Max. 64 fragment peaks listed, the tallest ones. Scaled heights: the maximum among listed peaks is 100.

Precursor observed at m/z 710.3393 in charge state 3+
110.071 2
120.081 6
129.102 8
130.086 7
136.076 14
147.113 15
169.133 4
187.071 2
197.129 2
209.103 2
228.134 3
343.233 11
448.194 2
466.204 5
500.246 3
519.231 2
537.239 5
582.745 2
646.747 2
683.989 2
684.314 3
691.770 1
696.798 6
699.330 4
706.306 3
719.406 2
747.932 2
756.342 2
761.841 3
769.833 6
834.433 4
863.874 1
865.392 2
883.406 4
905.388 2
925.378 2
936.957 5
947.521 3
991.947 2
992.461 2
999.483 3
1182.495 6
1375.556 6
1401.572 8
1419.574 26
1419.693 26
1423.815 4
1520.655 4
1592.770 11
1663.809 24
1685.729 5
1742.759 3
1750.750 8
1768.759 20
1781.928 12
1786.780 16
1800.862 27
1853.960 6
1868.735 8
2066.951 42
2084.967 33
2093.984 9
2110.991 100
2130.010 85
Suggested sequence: unassigned

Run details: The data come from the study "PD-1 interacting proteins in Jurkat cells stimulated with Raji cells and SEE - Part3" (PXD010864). Taxonomy: Homo sapiens. Recorded for this sample: strain: Jurkat T cells with Raji B cells; material: cell lysate; extract: Strep-Tactin affinity purification of PD-1 complexes. The digest was prepared with trypsin. The peptides were measured on Orbitrap Fusion Lumos. The software merged each recognised isotope cluster into one peak at charge 1.